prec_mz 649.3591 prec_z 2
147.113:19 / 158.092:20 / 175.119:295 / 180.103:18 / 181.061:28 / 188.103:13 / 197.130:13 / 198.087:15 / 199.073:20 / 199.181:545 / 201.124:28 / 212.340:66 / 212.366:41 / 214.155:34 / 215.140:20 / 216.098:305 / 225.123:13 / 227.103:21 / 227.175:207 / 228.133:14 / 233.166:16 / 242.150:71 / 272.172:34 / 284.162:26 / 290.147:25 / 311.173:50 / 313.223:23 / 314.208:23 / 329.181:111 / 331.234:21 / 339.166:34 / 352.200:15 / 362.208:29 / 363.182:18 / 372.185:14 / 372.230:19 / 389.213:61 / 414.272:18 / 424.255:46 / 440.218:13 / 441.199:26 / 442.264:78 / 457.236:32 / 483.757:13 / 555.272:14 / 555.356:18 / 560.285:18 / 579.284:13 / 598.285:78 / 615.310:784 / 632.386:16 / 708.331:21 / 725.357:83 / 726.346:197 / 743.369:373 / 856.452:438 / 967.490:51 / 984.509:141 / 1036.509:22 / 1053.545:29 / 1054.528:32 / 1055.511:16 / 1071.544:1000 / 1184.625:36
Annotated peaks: 175.12 = y1 +R, 290.15 = y2 +D, 389.21 = y3 +V, 615.31 = y5 +PE, 743.37 = y6 +Q, 372.19 = y6++, 856.45 = y7 +I, 984.51 = y8 +Q, 1071.54 = y9 +S, 1184.63 = y10 +I, 227.18 = b2 +LI, 314.21 = b3 +S, 442.26 = b4 +Q, 555.36 = b5 +I, 158.09 = y1-NH3, 598.29 = y5-NH3, 725.36 = y6-H2O, 726.35 = y6-NH3, 363.18 = y6-H2O++, 967.49 = y8-NH3, 483.76 = y8-H2O++, 1054.53 = y9-NH3, 424.26 = b4-H2O, 199.18 = a2, 414.27 = a4, 188.10 = SQ-CO internal, 198.09 = SQ-H2O internal, 201.12 = IS internal, 214.16 = QI-CO internal, 216.10 = SQ internal, 227.10 = PE internal, 242.15 = QI internal, 311.17 = ISQ-H2O internal, 329.18 = ISQ internal, 441.20 = PEVD internal
Proposed sequence: LISQIQPEVDR
Match confidence: almost certain
Molecular formula: C56H96N16O19
Precursor error: -0.1 ppm
Bond coverage: 9 of 10
Residues the ladder does not order: P7-E8

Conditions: The sample was obtained from Homo sapiens. The sample: material: cells; extract: streptavidin pull-down of biotinylated proteins. The digestion used trypsin. What were the spectra measured on? Q Exactive HF. The software merged each recognised isotope cluster into one peak at charge 1.